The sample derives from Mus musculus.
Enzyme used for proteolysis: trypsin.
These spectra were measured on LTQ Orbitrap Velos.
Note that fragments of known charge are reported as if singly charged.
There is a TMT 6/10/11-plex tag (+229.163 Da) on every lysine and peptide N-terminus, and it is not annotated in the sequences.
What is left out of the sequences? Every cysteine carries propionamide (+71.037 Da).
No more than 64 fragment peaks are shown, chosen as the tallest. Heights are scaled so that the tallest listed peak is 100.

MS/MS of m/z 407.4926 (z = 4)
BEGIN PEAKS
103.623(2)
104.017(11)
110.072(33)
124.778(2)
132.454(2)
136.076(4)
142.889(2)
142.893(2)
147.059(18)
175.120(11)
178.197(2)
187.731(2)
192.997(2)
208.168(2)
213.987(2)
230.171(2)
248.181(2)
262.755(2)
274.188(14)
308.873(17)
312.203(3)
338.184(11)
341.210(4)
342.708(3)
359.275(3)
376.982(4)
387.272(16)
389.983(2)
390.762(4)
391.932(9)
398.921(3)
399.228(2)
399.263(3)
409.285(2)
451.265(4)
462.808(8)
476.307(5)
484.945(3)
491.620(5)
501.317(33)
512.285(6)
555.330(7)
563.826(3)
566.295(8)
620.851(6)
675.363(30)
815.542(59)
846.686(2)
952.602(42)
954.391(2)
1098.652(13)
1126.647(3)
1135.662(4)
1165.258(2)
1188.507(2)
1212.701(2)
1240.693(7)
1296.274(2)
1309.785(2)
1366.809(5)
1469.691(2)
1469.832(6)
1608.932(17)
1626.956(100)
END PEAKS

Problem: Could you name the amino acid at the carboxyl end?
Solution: Residue: arginine (R).

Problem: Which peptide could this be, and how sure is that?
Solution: KLDHCNIVR
Reliability: 99%

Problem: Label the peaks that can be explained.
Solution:
imm H	110.072
y1	175.120
whole tag	230.171
y2	274.188
y5(2+)	338.184
y3	387.272
y4	501.317
b5(2+)	563.826
b6(2+)	620.851
y5	675.363
b3	815.542
b4	952.602
a5	1098.652
b5	1126.647
a6	1212.701
b6	1240.693
precursor	1626.956

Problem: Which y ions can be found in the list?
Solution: y1, y2, y3, y4 and y5.